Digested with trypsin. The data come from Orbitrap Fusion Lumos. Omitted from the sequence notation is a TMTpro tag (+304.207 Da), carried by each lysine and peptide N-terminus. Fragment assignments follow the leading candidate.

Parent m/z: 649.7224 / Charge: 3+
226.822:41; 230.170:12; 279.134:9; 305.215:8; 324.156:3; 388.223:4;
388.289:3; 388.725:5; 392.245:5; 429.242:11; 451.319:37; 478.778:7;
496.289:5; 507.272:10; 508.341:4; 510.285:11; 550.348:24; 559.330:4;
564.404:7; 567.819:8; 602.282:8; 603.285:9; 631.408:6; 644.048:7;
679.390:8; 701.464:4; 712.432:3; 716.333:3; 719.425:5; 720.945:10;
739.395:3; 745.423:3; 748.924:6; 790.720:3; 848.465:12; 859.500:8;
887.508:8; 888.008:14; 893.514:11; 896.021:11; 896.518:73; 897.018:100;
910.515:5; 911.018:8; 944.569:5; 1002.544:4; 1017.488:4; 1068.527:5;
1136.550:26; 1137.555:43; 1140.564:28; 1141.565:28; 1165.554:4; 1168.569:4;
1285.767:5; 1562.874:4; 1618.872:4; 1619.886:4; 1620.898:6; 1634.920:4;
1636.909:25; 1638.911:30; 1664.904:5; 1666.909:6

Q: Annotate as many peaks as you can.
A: y1 +K (451.319); y2 +L (564.404); y3 +H (701.464); y6++ +IRE (550.348); y9++ +VIE (720.945); b1 +S (392.245); b2 +D (507.272); b4 +VI (719.425); b5 +E (848.465); b7++ +IR (559.330); b10++ +EHL (748.924); y9-NH3++ (712.432); prec-NH3+++ (644.048); tag ion (305.215)

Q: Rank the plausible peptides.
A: SDVIEIREHLK (prob. 0.99)

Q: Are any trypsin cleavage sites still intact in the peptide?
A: The count is 1, after R7.